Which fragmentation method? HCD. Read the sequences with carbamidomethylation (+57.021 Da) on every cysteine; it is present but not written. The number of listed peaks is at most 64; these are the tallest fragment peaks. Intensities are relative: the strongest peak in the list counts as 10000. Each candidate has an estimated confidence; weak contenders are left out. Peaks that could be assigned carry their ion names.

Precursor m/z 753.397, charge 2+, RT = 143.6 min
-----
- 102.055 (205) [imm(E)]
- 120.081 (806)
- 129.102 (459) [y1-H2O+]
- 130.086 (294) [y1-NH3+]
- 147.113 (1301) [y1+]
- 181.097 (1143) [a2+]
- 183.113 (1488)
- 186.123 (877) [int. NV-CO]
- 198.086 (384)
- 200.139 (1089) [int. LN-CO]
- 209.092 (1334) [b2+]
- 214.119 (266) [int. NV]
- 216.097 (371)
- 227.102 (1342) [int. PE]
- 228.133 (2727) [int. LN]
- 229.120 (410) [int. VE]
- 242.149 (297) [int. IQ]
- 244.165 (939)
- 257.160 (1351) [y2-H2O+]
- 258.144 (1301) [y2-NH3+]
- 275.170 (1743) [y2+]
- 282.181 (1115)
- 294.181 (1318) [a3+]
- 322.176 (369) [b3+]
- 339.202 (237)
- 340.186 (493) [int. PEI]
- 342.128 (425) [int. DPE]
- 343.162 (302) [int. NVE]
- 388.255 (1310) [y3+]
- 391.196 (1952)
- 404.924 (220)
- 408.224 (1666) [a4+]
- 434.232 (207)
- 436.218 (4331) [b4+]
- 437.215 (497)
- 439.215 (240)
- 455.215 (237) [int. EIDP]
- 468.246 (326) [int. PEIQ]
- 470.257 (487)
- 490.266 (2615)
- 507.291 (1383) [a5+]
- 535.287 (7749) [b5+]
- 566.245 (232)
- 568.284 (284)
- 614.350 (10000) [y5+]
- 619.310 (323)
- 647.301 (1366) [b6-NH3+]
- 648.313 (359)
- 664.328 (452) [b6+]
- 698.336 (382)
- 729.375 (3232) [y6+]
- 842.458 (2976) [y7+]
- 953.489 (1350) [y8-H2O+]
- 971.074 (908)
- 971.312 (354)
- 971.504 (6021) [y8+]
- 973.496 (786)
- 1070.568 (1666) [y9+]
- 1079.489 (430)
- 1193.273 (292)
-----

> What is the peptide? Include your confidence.
[Gln->pyro-Glu]-QPLNVEIDPEIQK
Confidence: 99%
Other candidates: none

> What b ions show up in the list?
b2, b3, b4, b5 and b6.

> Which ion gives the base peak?
For m/z 614.350, the assignment is y5+: the last 5 residues (PEIQK), charge 1+.

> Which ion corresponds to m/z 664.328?
m/z 664.328, ion b6+, the first 6 residues (QPLNVE), charge 1+.

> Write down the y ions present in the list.
y1, y2, y3, y5, y6, y7, y8 and y9.